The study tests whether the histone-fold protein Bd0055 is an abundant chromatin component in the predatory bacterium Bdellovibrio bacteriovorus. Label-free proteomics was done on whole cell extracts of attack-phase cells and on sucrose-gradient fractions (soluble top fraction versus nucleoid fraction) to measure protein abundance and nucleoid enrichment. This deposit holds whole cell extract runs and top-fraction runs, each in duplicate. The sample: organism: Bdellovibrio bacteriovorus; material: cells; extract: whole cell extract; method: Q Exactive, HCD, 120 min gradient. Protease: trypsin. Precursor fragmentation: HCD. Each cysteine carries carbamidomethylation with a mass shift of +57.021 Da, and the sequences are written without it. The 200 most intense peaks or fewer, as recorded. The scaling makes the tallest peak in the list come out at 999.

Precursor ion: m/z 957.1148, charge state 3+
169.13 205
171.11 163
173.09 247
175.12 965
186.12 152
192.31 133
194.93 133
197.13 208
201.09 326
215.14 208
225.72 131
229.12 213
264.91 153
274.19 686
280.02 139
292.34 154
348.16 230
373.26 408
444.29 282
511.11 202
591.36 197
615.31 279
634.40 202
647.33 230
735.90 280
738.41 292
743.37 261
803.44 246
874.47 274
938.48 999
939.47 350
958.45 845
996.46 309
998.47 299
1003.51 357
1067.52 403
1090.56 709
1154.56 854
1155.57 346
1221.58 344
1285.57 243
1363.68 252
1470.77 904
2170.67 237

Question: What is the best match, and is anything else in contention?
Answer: AEFPVAGAVNEEEVAAMSEAEM[Oxidation]FAVVR
Est. probability: 99%

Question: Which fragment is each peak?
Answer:
175.12 y1
274.19 y2
373.26 y3
444.29 y4
591.36 y5
738.41 y6
938.48 y8
1067.52 y9
1154.56 y10
1285.57 y11
201.09 b2
348.16 b3
615.31 b6
743.37 b8
803.44 y7-CH4SO
874.47 y8-CH4SO
939.47 b10-NH3
173.09 a2
169.13 internal-PV-CO
171.11 internal-VA
197.13 internal-PV
229.12 internal-EV
1155.57 y10 iso1

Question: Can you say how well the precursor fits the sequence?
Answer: The m/z should be 957.1176 in theory, so the error is -2.9 ppm.